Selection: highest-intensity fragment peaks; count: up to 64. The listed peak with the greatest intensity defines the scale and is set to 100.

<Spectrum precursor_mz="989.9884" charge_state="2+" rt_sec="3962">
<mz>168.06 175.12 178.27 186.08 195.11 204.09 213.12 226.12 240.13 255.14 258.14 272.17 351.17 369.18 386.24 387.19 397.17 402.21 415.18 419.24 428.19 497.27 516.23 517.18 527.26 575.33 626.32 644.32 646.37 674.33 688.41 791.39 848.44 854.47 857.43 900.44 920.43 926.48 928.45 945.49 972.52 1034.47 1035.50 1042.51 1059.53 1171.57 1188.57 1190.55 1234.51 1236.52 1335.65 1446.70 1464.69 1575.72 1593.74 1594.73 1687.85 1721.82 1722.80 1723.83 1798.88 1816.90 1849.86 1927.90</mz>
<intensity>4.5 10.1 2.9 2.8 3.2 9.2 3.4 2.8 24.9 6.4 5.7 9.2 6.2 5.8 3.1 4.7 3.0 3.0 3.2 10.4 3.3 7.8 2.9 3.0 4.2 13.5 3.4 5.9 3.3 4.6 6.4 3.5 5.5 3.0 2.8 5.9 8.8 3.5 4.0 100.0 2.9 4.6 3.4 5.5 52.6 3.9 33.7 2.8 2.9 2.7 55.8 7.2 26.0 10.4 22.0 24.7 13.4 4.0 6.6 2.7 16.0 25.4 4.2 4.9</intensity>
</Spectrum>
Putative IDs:
1. KEKEEFENPC[Carbamidomethyl]LGVFPR: 0.98
Modified residues: carbamidomethylation on C10; Precursor mass error: +0.2 ppm; Matched intensity: 76%
Ion assignments:
m/z 945.49: y8
m/z 1335.65: y11
m/z 1059.53: y9
m/z 1188.57: y10
m/z 1464.69: y12
m/z 240.13: b2-H2O
m/z 1594.73: y13 iso1
m/z 1593.74: y13
m/z 575.33: y5
m/z 419.24: y3
m/z 1575.72: y13-H2O
m/z 175.12: y1
m/z 272.17: y2
m/z 920.43: b7
m/z 497.27: b4-H2O
m/z 1446.70: y12-H2O
m/z 255.14: y2-NH3
m/z 688.41: y6
m/z 644.32: b5
m/z 369.18: internal EKE-H2O
m/z 258.14: b2
m/z 1042.51: y9-NH3
m/z 848.44: y7
m/z 387.19: internal EKE
m/z 1034.47: b8
m/z 674.33: internal PC[Carbamidomethyl]LGVF
m/z 527.26: internal PC[Carbamidomethyl]LGV
m/z 1721.82: y14
m/z 928.45: y8-NH3
m/z 791.39: b6
m/z 626.32: b5-H2O
m/z 428.19: internal PC[Carbamidomethyl]LG
m/z 386.24: b3
m/z 402.21: y3-NH3

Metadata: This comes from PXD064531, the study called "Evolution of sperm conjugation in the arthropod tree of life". Conditions of this sample: organism: Cuerna striata; material: spermatostyles (pooled from several males); extract: SDS-PAGE gel slice, in-gel tryptic digest; fraction: gel slice 3. Digestion of the proteins employed trypsin. Instrument used: Orbitrap Fusion Lumos.